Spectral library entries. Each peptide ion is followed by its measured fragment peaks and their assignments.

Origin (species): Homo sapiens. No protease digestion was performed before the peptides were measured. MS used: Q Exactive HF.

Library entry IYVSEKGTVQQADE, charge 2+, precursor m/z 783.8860
120.081 8
123.081 16
129.103 40
130.050 8 y1-H2O+
130.726 19
130.738 43
130.752 6
133.086 6
136.062 13
136.076 43 immonium Y
145.065 17
147.077 10
148.061 25 y1+
153.055 5
185.056 5
187.072 15 int AD
200.104 6 int QA
204.098 5
240.099 13
240.135 5
245.077 10 y2-H2O+
249.160 100 a2+
251.092 12
257.125 8 int QQ
263.088 36 y2+
269.103 15
277.155 100 b2+
298.104 9
315.130 5 int QAD
315.167 13 int EKG
316.115 4 y3-H2O+
327.166 4
334.125 10 y3+
348.071 12
376.223 12 b3+
426.162 11
437.087 7
444.173 14 y4-H2O+
462.183 13 y4+
508.161 9
516.232 12
522.935 4
522.953 6
547.281 3
572.233 11 y5-H2O+
574.291 3 b5-H2O+
590.244 9 y5+
602.313 6
617.328 9 b11++
652.846 3 b12++
659.642 3
684.386 6
701.383 4
704.904 3
710.865 3
721.220 3
740.360 5
741.029 12
758.638 4
766.242 4
766.322 4
770.418 3
772.380 4
775.912 4
778.041 6
778.377 4
808.999 5
829.432 5
843.852 3
847.871 4
848.587 3
853.411 4
858.432 12
865.915 5
866.742 4
878.470 4 b8+
918.513 5
929.454 20
957.496 18
959.519 11 b9-H2O+
975.476 6 y9+
977.531 26 b9+
1002.977 4
1028.535 5
1037.981 11
1044.497 15
1087.574 6 b10-H2O+
1104.521 4 y10+
1105.582 28 b10+
1143.562 22
1191.549 46 y11+
1233.643 6 b11+
1273.596 4 y12-NH3+
1290.612 37 y12+
1334.532 5
1334.657 6
1357.694 4
1729.820 14
2004.945 29
2091.976 79
Conf.: almost certain, 99%

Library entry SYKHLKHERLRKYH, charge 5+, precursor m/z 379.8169
130.703 2
130.729 5
134.060 3
136.062 2
136.076 12 immonium Y
155.081 6
156.077 1 y1+
173.092 2
178.086 1
180.065 6
183.076 8
201.087 3
223.108 10 a2+
231.124 2
237.955 2
249.123 4
251.150 1
255.966 1
261.126 2
277.119 3
285.815 9
291.805 3
301.810 2
308.807 1
316.796 3
318.792 3
321.815 16
325.810 8
334.808 4
339.826 11
341.805 24
351.800 3
351.826 5
353.805 3
359.815 16
369.800 11
387.811 2
428.035 2
430.738 1
448.504 2
500.288 1
522.912 1
614.590 2
618.619 2
672.597 4
674.605 4
704.588 4
758.933 7 y11++
896.501 4
1083.365 17
1138.622 3 y8+
1242.737 4
1266.713 11 y9+
1334.690 1
1379.801 29 y10+
1500.836 5
1507.892 2
1516.858 39 y11+
1627.922 17 y12-NH3+
1644.957 18 y12+
1757.985 6
1808.015 29 y13+
1878.030 19
1886.908 1
1895.044 100 precursor+
Conf.: almost certain, 99%

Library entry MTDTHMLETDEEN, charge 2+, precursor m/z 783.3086
108.982 6
109.102 15
109.611 9
110.072 13 immonium H
118.123 12
119.664 7
120.081 16
123.081 10
126.236 7
127.087 8
127.112 7
129.103 29
130.050 8
130.711 15
130.724 29
130.737 58
130.750 30
131.081 7
133.061 100 y1+
135.619 7
136.062 14
136.076 33
143.501 7
155.082 12
159.317 7
160.080 14
162.138 7
171.620 7
178.292 7
181.061 7
184.074 22
188.502 6
199.216 7
205.101 12 a2+
210.190 10
210.199 17
217.082 17 int TD
226.083 8
227.067 26
227.104 16
233.096 14 b2+
241.082 10 int EE-H2O
244.093 69 y2-H2O+
245.078 33 y2-NH3+
259.093 23 int EE
262.104 23 y2+
292.688 8
346.125 14 int ETD
348.071 10
374.119 14 y3-NH3+
393.123 9
412.212 19
457.152 14
475.167 20 int ETDE
522.965 10
523.238 11
586.231 14 b5+
643.756 12 b11-H2O++
652.764 17 b11++
683.106 16
708.358 14
717.271 52 b6+
748.394 36
774.728 12
820.603 12
821.365 13
828.359 16
830.354 63 b7+
959.396 99 b8+
1042.436 22 b9-H2O+
1060.453 15 b9+
1061.431 14
1175.469 73 b10+
1304.510 88 b11+
Conf.: almost certain, 99%

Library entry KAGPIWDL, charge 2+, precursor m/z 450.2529
70.066 11 immonium P
72.082 12
83.668 8
83.675 9
83.688 58
84.081 27 immonium K-NH3
86.097 100 immonium L/I
88.040 11 immonium D
97.066 4
104.735 3
105.622 3
118.087 6
119.669 4
120.057 4
120.081 10
129.103 21
130.066 30
130.734 11
130.746 18
130.759 55
130.769 19
130.779 7
132.102 84 y1+
136.076 6
137.377 6
143.118 9
155.082 6
159.092 49 immonium W
170.060 7
171.113 3
173.129 48
183.113 5 b2-NH3+
183.149 3
187.087 10
187.108 5
200.140 7 b2+
201.124 34
210.203 1
210.211 1
210.244 5
210.253 4
211.144 2
211.495 3
211.504 3
212.092 9
215.391 2
222.524 1
222.713 2
229.119 13 y2-H2O+
233.114 2
235.108 6
240.171 2
247.129 50 y2+
254.774 2
257.161 7 b3+
257.930 2
260.138 2
264.061 2
266.087 1
268.165 4 int GPI
276.256 2
285.088 39
287.560 3
302.114 22
309.664 1
311.208 12
317.084 3
339.203 17 int AGPI
351.239 3
354.214 6 b4+
369.008 2
398.173 2
416.182 16
418.470 1
433.211 2 y3+
435.300 2
439.304 24 a5+
454.246 2 int GPIW
467.298 86 b5+
481.521 2
483.329 1
489.258 1
493.702 3
498.291 2
523.026 5
523.041 6
523.062 5
564.760 3
587.352 10
605.204 1
609.721 3
637.329 3
640.708 3
653.376 12 b6+
690.294 2
700.436 26
744.985 3
768.406 13 b7+
788.889 3
903.897 4
Conf.: almost certain, 99%

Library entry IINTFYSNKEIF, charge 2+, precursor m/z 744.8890
110.072 11
120.081 54 immonium F
129.103 37
130.050 5
130.730 4
130.755 18
130.768 7
133.086 8
136.076 44 immonium Y
159.092 8
166.087 25 y1+
173.129 5
183.149 4
184.073 6
185.166 4
188.103 5 int NT-CO
198.088 4 int NT-H2O
199.181 100 a2+
201.124 6
207.099 4
213.087 4
215.139 5
216.098 15 int NT
226.119 7
227.176 45 b2+
228.135 11 int IN
233.165 4
240.134 3
242.150 6
263.139 3
279.171 12 y2+
292.130 3
293.146 6
311.172 6 int INT-H2O
313.188 3
326.172 4
329.182 4 int INT
341.219 19 b3+
345.156 5 int NTF-H2O
363.167 4 int NTF
371.168 4
424.257 8 b4-H2O+
441.211 4
442.266 9 b4+
458.241 3
459.220 8 int SNKE
476.250 3 int INTF
485.273 11 int NKEI
493.242 9 int YSNK
521.312 5
523.022 4
531.265 10
536.307 6 y4+
540.761 4
561.341 3
571.324 5 b5-H2O+
572.303 14 b5-NH3+
597.301 6 b10-NH3++
604.274 4
605.810 3 b10++
606.274 3
622.285 22
628.370 7
640.304 8
650.348 4 y5+
657.321 27
659.347 5
706.438 15
719.363 6
735.369 27 b6-NH3+
737.382 23 y6+
752.398 3 b6+
757.376 4
769.352 8
825.511 3
827.523 4
870.399 6
882.432 16 y7-H2O+
900.447 37 y7+
907.465 5
907.870 3
928.422 4
966.432 5
967.426 7
983.482 5
984.441 40
1041.508 3
1047.517 18 y8+
1079.517 4
1080.504 4
1097.527 33
1148.561 12 y9+
1182.613 4 a10+
1192.591 12 b10-H2O+
1210.610 75 b10+
1244.599 5 y10-H2O+
1245.584 8 y10-NH3+
1262.607 26 y10+
1323.692 14 b11+
1723.877 4
Conf.: almost certain, 99%